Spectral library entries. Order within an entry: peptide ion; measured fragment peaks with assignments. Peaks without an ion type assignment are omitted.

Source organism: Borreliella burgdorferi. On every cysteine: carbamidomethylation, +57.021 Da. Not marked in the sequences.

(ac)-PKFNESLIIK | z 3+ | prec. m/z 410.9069
	86.097;999 <imm. L/I>
	129.103;924 <y1-H2O>
	147.113;662 <y1>
	858.433;570 <b7>
	130.087;456 <y1-NH3>
	102.055;321 <imm. E>
	429.721;260 <b7(2+)>
	745.349;260 <b6>
	971.517;257 <b8>
	546.326;247 <y9(2+)>
	120.081;129 <imm. F>
	943.522;129 <a8>
	187.145;122 <y3(2+)>
Match confidence: almost certain